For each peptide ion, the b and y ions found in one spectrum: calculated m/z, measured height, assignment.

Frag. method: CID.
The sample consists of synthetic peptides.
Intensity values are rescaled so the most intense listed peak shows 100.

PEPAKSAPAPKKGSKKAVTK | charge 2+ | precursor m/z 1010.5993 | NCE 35
395.193 | 3 b4
418.266 | 3 y4
523.287 | 4 b5
546.361 | 3 y5
610.320 | 1 b6
670.425 | 1 y13^2+
681.357 | 9 b7
749.459 | 3 y15^2+
761.488 | 2 y7
801.970 | 3 b16^2+
813.507 | 4 y16^2+
818.509 | 7 y8
837.489 | 6 b17^2+
849.446 | 6 b9
887.023 | 49 b18^2+
897.552 | 100 y18^2+
937.547 | 29 b19^2+
946.604 | 45 y9
962.073 | 3 y19^2+
1074.699 | 4 y10
1171.752 | 8 y11
1202.689 | 5 b12
1242.789 | 2 y12
1339.842 | 31 y13
1410.879 | 8 y14
1474.838 | 4 b15
1497.911 | 11 y15
1602.933 | 3 b16
1626.006 | 1 y16

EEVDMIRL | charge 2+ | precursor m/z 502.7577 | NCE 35
259.092 | 5 b2
288.203 | 100 y2
358.161 | 3 b3
373.715 | 24 y6^2+
401.287 | 46 y3
437.210 | 56 b7^2+
438.236 | 21 y7^2+
473.188 | 3 b4
532.328 | 22 y4
604.228 | 1 b5
647.354 | 36 y5
717.312 | 2 b6
746.423 | 15 y6
873.413 | 5 b7

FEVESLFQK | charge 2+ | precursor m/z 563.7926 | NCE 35
275.171 | 2 y2
277.118 | 60 b2
376.187 | 13 b3
422.240 | 12 y3
425.737 | 7 y7^2+
505.229 | 10 b4
535.324 | 11 y4
592.261 | 2 b5
622.356 | 25 y5
705.345 | 4 b6
751.398 | 39 y6
850.467 | 100 y7
852.414 | 3 b7
979.509 | 3 y8
980.472 | 5 b8

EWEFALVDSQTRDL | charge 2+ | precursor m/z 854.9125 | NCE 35
316.129 | 3 b2
403.230 | 11 y3
445.172 | 6 b3
504.278 | 25 y4
559.296 | 1 y10^2+
592.240 | 4 b4
632.336 | 13 y5
663.277 | 17 b5
697.352 | 3 y12^2+
719.368 | 40 y6
731.852 | 29 b12^2+
776.361 | 39 b6
789.365 | 63 b13^2+
790.391 | 6 y13^2+
834.395 | 100 y7
875.430 | 34 b7
933.464 | 77 y8
990.457 | 16 b8
1046.548 | 51 y9
1077.489 | 6 b9
1117.585 | 29 y10
1205.547 | 11 b10
1264.653 | 21 y11
1306.595 | 7 b11
1393.696 | 10 y12
1462.696 | 6 b12

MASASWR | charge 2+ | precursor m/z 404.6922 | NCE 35
175.119 | 25 y1
203.085 | 38 b2
260.137 | 2 y4^2+
290.117 | 5 b3
303.653 | 2 y5^2+
361.154 | 6 b4
448.186 | 14 b5
519.267 | 11 y4
606.299 | 100 y5
677.337 | 24 y6

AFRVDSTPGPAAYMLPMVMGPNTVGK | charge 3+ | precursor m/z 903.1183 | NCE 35
565.788 | 26 y11^2+
585.799 | 4 b12^2+
589.309 | 2 b5
615.346 | 12 y6
622.331 | 7 y12^2+
667.330 | 11 b13^2+
672.367 | 57 y7
687.851 | 2 y13^2+
732.851 | 17 b14^2+
769.382 | 1 y14^2+
777.389 | 7 b7
789.393 | 38 b15^2+
803.408 | 26 y8
837.919 | 2 b16^2+
917.457 | 1 y18^2+
931.463 | 2 b9
952.974 | 26 b18^2+
965.983 | 8 y19^2+
1016.507 | 2 y20^2+
1018.494 | 66 b19^2+
1028.516 | 1 b10
1033.517 | 3 y10
1047.005 | 18 b20^2+
1099.553 | 2 b11
1130.570 | 100 y11
1152.552 | 4 b22^2+
1170.590 | 3 b12
1203.076 | 5 b23^2+
1243.654 | 15 y12
1252.610 | 24 b24^2+
1281.121 | 4 b25^2+
1333.654 | 2 b13
1374.694 | 4 y13
1464.694 | 3 b14
1537.758 | 1 y14
1577.778 | 13 b15

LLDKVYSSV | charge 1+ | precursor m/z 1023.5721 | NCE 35
342.202 | 4 b3
470.297 | 23 b4
569.366 | 84 b5
682.377 | 13 y6
732.429 | 98 b6
797.404 | 70 y7
819.461 | 73 b7
906.493 | 100 b8
910.488 | 3 y8

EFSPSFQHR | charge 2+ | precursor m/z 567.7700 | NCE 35
175.119 | 5 y1
277.118 | 6 b2
294.156 | 2 y4^2+
312.178 | 13 y2
337.672 | 7 y5^2+
364.150 | 6 b3
386.198 | 81 y6^2+
429.714 | 100 y7^2+
440.236 | 18 y3
461.203 | 1 b4
503.249 | 20 y8^2+
587.305 | 13 y4
674.337 | 14 y5
695.304 | 2 b6
771.390 | 87 y6
823.362 | 2 b7
858.422 | 29 y7
960.421 | 4 b8

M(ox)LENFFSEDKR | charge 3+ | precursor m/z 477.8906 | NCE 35
152.111 | 10 y2^2+
261.127 | 10 b2
303.214 | 15 y2
317.661 | 10 y5^2+
391.196 | 15 y6^2+
464.730 | 10 y7^2+
521.751 | 20 y8^2+
586.273 | 100 y9^2+
634.315 | 20 y5
642.815 | 40 y10^2+
651.281 | 10 b5

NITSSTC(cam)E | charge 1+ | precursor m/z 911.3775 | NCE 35
308.091 | 15 y2
329.182 | 4 b3
409.139 | 16 y3
416.214 | 5 b4
496.171 | 17 y4
503.246 | 4 b5
583.203 | 39 y5
604.294 | 21 b6
684.250 | 100 y6
764.324 | 33 b7
797.335 | 6 y7

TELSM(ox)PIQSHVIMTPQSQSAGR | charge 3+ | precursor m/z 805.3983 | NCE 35
231.098 | 3 b2
303.178 | 1 y3
344.182 | 6 b3
390.210 | 4 y4
415.709 | 21 y8^2+
431.214 | 3 b4
466.233 | 6 y9^2+
518.268 | 3 y5
531.753 | 4 y10^2+
570.771 | 3 b10^2+
578.249 | 13 b5
588.296 | 1 y11^2+
605.300 | 9 y6
620.306 | 4 b11^2+
637.830 | 2 y12^2+
675.302 | 4 b6
676.848 | 12 b12^2+
706.359 | 4 y13^2+
733.359 | 12 y7
742.368 | 16 b13^2+
749.875 | 21 y14^2+
788.386 | 17 b7
792.892 | 17 b14^2+
813.904 | 2 y15^2+
830.411 | 47 y8
841.418 | 2 b15^2+
870.446 | 2 y16^2+
905.447 | 3 b16^2+
916.444 | 3 b8
918.973 | 100 y17^2+
931.459 | 16 y9
948.963 | 2 b17^2+
992.491 | 26 y18^2+
1003.477 | 3 b9
1012.993 | 2 b18^2+
1036.007 | 59 y19^2+
1056.509 | 3 b19^2+
1062.500 | 17 y10
1092.027 | 2 b20^2+
1092.549 | 52 y20^2+
1120.538 | 3 b21^2+
1140.535 | 2 b10
1175.584 | 8 y11
1239.604 | 2 b11
1274.652 | 1 y12
1352.688 | 2 b12
1483.728 | 2 b13
1584.776 | 3 b14